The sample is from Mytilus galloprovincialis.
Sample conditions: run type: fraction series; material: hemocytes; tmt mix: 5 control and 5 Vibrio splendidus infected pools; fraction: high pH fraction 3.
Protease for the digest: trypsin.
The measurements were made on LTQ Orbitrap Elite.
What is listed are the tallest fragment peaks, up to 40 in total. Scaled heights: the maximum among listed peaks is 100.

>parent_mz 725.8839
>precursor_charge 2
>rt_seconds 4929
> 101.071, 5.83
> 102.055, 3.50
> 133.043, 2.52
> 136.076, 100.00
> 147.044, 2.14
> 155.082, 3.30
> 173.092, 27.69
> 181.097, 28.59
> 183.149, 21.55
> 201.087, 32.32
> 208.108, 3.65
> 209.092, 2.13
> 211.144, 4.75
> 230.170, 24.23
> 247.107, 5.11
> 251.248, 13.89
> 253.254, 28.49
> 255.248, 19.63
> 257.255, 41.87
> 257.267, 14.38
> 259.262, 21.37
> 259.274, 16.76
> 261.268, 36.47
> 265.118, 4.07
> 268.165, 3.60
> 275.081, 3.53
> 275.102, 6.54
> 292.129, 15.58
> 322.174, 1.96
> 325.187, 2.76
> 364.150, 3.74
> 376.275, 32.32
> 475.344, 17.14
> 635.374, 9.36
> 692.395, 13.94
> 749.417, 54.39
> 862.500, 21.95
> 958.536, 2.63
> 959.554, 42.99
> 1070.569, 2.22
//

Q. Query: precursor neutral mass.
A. 1449.753 Da. Working: subtract the proton mass 1.00728 from the m/z, then multiply by 2.

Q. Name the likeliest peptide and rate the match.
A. AEYQPLGGC(cam)VK(tmt)
How sure: 0.99

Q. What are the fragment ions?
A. 376.275 y1; 475.344 y2; 635.374 y3; 692.395 y4; 749.417 y5; 862.500 y6; 959.554 y7; 201.087 b2; 364.150 b3; 173.092 a2; 183.149 int PL-CO; 211.144 int PL; 268.165 int PLG; 275.081 int GGC(cam); 292.129 int YQ; 325.187 int PLGG; 101.071 immonium Q; 102.055 immonium E; 133.043 immonium C(cam); 136.076 immonium Y; 230.170 tag ion

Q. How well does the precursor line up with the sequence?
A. Calc. m/z 725.8817, error +3.0 ppm.

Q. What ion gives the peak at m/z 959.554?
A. The peak at m/z 959.554 is y7: the last 7 residues (PLGGCVK), charge 1+.